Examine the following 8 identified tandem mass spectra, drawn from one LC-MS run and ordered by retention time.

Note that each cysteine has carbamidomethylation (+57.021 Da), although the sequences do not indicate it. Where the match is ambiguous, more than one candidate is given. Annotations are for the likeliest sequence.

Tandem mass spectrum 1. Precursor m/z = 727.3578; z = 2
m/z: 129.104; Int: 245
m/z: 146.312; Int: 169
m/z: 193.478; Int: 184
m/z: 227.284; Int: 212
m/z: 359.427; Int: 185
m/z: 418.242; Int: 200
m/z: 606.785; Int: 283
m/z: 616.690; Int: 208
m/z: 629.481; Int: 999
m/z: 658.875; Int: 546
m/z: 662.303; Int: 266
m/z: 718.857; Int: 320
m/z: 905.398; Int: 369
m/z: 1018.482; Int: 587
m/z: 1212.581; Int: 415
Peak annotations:
y8	1018.482
y7	905.398
y10++	606.785
y3	418.242
Assignment: LQGHLENEDKDR [0.90]
Modifications: none; Matched intensity: 28%; Protein's organism: Homo sapiens; Neutral mass: 1452.701 Da

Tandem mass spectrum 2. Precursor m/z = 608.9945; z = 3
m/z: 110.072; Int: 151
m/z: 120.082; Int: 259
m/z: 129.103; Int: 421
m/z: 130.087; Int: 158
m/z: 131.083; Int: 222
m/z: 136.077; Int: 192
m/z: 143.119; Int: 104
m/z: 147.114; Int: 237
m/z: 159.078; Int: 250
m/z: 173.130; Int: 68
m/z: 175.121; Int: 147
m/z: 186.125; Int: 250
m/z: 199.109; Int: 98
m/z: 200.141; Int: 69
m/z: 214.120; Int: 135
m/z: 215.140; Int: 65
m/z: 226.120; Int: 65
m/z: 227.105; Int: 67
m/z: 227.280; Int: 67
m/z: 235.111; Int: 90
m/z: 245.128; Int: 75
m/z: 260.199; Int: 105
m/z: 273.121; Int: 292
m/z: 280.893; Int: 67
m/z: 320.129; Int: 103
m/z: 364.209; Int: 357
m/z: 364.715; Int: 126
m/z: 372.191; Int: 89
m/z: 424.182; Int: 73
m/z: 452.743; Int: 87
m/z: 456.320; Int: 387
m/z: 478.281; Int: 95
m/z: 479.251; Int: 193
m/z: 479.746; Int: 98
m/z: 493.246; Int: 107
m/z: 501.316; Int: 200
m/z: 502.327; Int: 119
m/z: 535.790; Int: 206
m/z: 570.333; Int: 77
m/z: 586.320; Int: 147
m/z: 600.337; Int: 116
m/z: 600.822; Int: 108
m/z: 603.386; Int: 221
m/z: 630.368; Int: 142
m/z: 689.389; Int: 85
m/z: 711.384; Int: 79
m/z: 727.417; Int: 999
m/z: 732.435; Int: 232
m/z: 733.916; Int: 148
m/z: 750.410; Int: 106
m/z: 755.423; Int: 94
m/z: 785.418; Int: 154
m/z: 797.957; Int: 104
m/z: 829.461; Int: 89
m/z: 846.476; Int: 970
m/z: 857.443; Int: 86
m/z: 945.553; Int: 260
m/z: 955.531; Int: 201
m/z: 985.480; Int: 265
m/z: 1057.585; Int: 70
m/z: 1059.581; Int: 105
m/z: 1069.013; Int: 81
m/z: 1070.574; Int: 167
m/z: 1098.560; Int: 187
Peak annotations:
y7	727.417
y15-H2O++	846.476
y7++	364.209
b8	985.480
F immonium	120.082
y5	501.316
b9	1098.560
a9	1070.574
y13++	733.916
y1	175.121
y6	630.368
b8++	493.246
y14++	797.957
Assignment: DDKERPPFIPEGVVAR [0.90]
Modifications: none; Matched intensity: 36%; Protein's organism: Homo sapiens; Neutral mass: 1823.962 Da

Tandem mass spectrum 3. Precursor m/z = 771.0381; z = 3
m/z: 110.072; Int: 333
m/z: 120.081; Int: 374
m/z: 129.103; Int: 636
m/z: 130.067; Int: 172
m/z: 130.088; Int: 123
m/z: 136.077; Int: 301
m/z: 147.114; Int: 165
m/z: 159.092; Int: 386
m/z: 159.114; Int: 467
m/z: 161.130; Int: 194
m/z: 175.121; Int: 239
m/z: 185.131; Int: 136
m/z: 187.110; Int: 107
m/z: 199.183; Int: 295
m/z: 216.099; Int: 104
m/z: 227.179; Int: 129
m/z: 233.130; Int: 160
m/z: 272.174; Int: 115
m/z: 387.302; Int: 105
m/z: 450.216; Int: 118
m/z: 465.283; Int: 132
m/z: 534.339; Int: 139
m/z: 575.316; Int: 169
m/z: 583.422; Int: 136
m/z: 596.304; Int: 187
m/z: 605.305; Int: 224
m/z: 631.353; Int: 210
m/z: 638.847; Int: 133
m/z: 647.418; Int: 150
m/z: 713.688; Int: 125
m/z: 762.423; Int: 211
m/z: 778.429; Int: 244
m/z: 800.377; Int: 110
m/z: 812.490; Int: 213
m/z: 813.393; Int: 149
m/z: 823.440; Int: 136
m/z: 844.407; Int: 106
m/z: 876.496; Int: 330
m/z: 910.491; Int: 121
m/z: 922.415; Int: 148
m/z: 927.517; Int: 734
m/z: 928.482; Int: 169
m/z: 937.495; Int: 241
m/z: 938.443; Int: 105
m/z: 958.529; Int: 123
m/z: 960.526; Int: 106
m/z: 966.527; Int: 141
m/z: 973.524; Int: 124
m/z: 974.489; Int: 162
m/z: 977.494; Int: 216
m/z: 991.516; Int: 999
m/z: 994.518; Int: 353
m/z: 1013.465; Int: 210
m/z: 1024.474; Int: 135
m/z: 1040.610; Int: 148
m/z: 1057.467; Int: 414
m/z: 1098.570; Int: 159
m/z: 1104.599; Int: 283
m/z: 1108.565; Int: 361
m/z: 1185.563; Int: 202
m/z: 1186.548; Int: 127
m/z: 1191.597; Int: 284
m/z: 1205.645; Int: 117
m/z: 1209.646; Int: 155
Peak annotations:
y8	1057.467
W immonium	159.092
F immonium	120.081
y1	175.121
b9	1013.465
y9	1185.563
y6	813.393
y17+++	713.688
b8++	450.216
b14++	800.377
Assignment: GDGRPWMVNIKEDTDFFQR [0.90]
Modifications: none; Matched intensity: 17%; Protein's organism: Homo sapiens; Neutral mass: 2310.092 Da

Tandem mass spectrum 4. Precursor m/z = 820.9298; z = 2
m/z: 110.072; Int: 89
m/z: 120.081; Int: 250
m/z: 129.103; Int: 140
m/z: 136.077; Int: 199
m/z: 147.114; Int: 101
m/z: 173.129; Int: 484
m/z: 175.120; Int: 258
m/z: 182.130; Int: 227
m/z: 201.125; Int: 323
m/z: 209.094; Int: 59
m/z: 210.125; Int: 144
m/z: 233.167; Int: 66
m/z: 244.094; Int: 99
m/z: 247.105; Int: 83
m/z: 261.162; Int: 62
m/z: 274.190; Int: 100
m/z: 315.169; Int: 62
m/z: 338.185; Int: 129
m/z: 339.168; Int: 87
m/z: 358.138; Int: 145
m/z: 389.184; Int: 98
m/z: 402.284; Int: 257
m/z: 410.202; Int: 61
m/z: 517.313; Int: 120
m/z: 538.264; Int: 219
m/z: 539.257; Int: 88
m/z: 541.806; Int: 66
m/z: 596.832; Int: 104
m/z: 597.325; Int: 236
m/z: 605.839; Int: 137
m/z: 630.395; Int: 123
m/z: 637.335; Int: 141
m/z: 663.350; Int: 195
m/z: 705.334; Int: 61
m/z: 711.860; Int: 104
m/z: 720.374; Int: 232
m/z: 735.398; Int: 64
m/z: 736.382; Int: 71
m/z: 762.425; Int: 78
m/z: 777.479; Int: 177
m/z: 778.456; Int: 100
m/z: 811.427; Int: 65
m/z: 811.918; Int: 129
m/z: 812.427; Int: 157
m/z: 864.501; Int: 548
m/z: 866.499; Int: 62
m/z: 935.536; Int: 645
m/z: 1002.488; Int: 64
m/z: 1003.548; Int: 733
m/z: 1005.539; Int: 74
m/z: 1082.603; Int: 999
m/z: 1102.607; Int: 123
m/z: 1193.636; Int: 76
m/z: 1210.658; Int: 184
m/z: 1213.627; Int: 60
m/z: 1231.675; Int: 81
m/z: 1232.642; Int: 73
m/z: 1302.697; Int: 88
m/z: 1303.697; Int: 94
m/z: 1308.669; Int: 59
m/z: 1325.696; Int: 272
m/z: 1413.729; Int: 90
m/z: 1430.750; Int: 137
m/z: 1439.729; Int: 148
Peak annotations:
y9	1003.548
y1	175.120
F immonium	120.081
prec-NH3++	812.427
y13	1430.750
prec-H2O++	811.918
y10	1102.607
y12 iso1	1303.697
y13-NH3	1413.729
b5	539.257
y12	1302.697
b3	339.168
y11	1231.675
y6	762.425
b4	410.202
y11-H2O	1213.627
Assignment: (pyro)-QVQAEVPGSPIFVMR [0.99]
Modifications: cyclisation to pyroglutamate on the N-terminus; Matched intensity: 23%; Protein's organism: Homo sapiens; Neutral mass: 1639.845 Da
Probably mixed in: SLNNQFASFIDKVR, charge 2, m/z 819.94; its peaks: b2 201.125, y2 274.190, b3 315.169, y3 402.284, y4 517.313, y5 630.395, y7 864.501, y8 935.536, y9 1082.603, y10 1210.658

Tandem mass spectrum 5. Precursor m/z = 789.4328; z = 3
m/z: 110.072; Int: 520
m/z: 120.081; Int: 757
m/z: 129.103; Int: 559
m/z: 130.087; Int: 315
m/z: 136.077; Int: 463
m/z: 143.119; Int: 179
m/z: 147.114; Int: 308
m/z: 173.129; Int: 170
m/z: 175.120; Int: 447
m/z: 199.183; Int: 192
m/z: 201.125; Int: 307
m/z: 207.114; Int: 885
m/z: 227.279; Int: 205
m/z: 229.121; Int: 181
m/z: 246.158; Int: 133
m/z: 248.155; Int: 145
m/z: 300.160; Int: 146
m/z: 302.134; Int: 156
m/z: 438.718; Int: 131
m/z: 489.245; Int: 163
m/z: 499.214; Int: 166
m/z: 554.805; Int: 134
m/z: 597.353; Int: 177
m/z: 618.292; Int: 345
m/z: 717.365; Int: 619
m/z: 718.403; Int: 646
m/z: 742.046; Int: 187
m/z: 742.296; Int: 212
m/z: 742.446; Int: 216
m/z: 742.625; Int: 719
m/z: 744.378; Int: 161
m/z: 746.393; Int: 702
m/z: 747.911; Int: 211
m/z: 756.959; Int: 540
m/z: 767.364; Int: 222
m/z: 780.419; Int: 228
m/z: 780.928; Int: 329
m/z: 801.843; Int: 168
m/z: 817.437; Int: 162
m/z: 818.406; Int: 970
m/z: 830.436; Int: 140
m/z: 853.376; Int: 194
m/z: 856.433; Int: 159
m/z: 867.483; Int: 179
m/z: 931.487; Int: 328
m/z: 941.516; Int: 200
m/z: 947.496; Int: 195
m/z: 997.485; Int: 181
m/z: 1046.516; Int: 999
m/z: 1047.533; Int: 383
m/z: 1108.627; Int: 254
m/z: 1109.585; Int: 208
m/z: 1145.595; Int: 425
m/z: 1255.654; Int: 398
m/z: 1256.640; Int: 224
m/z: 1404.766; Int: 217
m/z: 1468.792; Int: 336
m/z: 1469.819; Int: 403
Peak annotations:
y9	1046.516
y7	818.406
a2	207.114
F immonium	120.081
b13++	718.403
y6	717.365
H immonium	110.072
y1	175.120
y10	1145.595
y5	618.292
y13	1468.792
y8	931.487
int. TV	201.125
b10	1108.627
int. DL	229.121
y15++	867.483
int. TV-CO	173.129
y4	489.245
b10++	554.805
Assignment: SFGELVHKPLLVDLTVEEGQR [0.99]
Modifications: none; Matched intensity: 46%; Protein's organism: Homo sapiens; Neutral mass: 2365.277 Da

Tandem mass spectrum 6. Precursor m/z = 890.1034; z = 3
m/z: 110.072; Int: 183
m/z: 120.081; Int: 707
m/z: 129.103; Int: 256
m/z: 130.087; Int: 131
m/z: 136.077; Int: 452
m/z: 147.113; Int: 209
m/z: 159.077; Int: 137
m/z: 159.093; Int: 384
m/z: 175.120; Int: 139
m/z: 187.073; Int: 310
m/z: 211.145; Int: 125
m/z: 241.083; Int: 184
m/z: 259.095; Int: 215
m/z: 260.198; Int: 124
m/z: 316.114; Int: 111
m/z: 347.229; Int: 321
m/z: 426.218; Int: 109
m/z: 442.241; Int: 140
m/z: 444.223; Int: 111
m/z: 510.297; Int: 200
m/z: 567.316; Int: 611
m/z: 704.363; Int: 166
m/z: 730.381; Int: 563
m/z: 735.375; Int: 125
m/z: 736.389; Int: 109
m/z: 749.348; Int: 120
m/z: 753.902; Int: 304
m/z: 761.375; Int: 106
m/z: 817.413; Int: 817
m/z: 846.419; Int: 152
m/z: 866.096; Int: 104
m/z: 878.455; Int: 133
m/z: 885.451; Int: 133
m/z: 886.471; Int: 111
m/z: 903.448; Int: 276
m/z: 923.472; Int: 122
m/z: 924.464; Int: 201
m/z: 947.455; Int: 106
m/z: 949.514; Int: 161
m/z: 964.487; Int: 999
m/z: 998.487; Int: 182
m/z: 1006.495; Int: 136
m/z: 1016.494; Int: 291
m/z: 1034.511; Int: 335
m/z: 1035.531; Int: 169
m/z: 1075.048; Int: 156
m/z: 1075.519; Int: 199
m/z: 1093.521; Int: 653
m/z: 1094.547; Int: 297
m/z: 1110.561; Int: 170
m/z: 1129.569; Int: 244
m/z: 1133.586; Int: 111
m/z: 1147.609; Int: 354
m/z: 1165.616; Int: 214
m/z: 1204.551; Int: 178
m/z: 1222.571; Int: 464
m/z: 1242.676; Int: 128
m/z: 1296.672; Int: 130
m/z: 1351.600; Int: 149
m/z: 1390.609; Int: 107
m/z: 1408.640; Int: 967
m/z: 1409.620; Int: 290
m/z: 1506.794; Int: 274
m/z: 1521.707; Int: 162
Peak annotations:
y8	964.487
y12	1408.640
y7	817.413
F immonium	120.081
y9	1093.521
y5	567.316
y6	730.381
y10	1222.571
Y immonium	136.077
W immonium	159.093
b10	1034.511
y3	347.229
int. GE	187.073
b10-H2O	1016.494
b9	903.448
y1-H2O	129.103
b11-H2O	1129.569
int. EE	259.095
y1	147.113
y4	510.297
y9-H2O	1075.519
int. EE-H2O	241.083
y10-H2O	1204.551
y13	1521.707
b8	846.419
y11	1351.600
int. GE-CO	159.077
b9-H2O	885.451
y1-NH3	130.087
b12-H2O	1242.676
y2	260.198
b4	444.223
int. GEE	316.114
b4-H2O	426.218
y12-H2O	1390.609
y8-NH3	947.455
Assignment: IGWSLTTSGMLLGEEEFSYGYSLK [0.99]
Modifications: none; Matched intensity: 70%; Protein's organism: Homo sapiens; Neutral mass: 2667.288 Da

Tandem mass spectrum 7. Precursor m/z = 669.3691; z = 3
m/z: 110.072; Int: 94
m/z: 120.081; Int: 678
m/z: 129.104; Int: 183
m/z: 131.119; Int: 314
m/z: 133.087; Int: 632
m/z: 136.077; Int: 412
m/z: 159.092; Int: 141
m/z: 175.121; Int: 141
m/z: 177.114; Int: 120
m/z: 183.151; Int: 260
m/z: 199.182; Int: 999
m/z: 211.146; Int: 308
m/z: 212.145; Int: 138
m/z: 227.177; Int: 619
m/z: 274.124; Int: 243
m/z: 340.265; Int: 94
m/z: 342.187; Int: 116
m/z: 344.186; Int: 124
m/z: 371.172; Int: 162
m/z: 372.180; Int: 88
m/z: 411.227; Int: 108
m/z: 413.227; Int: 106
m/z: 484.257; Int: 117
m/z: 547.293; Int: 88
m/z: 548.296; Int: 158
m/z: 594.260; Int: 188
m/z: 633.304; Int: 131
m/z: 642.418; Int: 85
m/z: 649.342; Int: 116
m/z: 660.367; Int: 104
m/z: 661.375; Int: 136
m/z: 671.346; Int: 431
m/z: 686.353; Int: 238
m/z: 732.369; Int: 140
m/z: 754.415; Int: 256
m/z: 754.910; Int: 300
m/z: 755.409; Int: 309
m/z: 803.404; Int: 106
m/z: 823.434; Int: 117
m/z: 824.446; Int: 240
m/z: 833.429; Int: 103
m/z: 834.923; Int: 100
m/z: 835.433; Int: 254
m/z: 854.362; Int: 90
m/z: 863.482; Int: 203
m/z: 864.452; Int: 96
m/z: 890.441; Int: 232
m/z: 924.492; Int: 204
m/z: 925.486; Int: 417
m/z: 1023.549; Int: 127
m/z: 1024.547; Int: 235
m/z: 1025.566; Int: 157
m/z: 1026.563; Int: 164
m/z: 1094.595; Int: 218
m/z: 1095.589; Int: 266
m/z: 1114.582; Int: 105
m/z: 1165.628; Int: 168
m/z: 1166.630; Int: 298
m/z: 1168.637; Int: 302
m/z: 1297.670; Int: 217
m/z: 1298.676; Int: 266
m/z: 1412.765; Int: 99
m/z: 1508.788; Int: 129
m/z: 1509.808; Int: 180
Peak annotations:
a2	199.182
b2	227.177
Y immonium	136.077
y9 iso1	1095.589
int. MAA	274.124
y9	1094.595
y7	924.492
y10	1165.628
y1	175.121
y8	1023.549
y6	823.434
int. PLM	342.187
int. PLMA	413.227
y5	660.367
b3	340.265
y4	547.293
Assignment: LILCPLMAAVTYIDEKR [0.99]
Modifications: only the fixed ones; Matched intensity: 29%; Protein's organism: Homo sapiens; Neutral mass: 2005.085 Da

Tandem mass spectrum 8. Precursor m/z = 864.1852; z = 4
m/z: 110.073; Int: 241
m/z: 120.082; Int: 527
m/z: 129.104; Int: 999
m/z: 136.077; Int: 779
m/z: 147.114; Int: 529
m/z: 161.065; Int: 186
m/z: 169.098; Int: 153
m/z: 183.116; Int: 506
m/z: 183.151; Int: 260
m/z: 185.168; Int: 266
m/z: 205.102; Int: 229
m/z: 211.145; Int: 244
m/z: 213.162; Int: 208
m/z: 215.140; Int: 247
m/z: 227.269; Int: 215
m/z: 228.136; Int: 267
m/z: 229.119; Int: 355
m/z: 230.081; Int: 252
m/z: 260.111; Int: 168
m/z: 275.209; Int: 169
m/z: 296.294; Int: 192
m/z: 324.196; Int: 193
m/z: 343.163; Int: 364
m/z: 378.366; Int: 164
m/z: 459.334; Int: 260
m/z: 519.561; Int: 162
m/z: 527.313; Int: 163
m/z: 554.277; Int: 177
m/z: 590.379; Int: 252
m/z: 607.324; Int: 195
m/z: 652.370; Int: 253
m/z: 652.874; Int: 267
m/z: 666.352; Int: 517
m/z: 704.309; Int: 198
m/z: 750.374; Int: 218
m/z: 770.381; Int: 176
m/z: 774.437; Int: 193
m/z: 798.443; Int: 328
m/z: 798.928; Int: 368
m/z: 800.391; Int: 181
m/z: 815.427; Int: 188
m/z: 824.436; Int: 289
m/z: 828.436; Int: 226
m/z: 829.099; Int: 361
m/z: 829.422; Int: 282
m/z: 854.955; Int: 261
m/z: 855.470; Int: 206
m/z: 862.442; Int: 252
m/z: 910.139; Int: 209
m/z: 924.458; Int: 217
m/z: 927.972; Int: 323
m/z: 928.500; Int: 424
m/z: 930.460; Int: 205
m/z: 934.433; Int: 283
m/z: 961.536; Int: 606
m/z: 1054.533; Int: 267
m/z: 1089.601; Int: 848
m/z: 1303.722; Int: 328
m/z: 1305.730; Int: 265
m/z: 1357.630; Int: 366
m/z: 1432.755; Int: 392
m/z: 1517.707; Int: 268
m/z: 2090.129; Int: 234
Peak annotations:
y1-H2O	129.104
y9	1089.601
Y immonium	136.077
y8	961.536
y1	147.114
b6	666.352
a2	183.116
y12	1432.755
b12	1357.630
int. LDN	343.163
y11	1303.722
y15++	927.972
y11++ iso1	652.874
y4	459.334
y11++	652.370
y5	590.379
y14++	862.442
b7-NH3	750.374
b3	324.196
b14++	800.391
y2	275.209
Assignment: (pyro)-QVLDNLTMEKSDLEMQYETLQEELMALKK [0.90]
Modifications: cyclisation to pyroglutamate on the N-terminus; Matched intensity: 45%; Protein's organism: Homo sapiens; Neutral mass: 3452.712 Da

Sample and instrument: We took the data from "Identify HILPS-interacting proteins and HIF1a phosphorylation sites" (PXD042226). The sample derives from Homo sapiens. Experimental condition: material: RNA pull-down eluate; treatment: bait: biotinylated sense HILPS RNA. Enzyme used for proteolysis: trypsin. Instrument = Q Exactive; fragmentation = HCD.